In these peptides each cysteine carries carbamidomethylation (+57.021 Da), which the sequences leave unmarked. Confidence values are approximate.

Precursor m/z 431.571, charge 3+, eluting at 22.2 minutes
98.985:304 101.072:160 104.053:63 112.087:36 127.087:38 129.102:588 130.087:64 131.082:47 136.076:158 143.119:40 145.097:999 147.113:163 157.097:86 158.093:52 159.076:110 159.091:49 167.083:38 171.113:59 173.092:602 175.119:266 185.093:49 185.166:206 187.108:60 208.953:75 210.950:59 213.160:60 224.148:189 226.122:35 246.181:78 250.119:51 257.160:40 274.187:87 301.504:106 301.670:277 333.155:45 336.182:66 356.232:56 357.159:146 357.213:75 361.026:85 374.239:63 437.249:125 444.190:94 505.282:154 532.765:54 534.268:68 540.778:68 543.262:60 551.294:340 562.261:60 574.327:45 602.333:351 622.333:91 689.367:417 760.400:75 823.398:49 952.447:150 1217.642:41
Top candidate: VLKENSANYVR
Certainty: 99%
Close rivals: none
PTMs: none
Molecular formula: C56H93N17O18
Calculated mass: 1291.6884 Da
Share of listed intensity explained: 22%
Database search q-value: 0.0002
Assigned peaks:
  112.087 Imm-R-NH3
  136.076 Imm-Y
  158.093 y(1)-NH3+
  175.119 y(1)+
  185.166 a(2)+
  213.160 b(2)+
  257.160 y(2)-NH3+
  274.187 y(2)+
  437.249 y(3)+
  534.268 y(4)-NH3+
  540.778 y(9)++
  551.294 y(4)+
  622.333 y(5)+
  823.398 y(7)+
  952.447 y(8)+

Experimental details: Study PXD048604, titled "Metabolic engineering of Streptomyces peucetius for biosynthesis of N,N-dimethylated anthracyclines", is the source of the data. The biological source of the sample is Streptomyces peucetius subsp. caesius. Proteins were subjected to digestion with trypsin. Spectra were acquired by HCD fragmentation; the instrument was Q Exactive HF.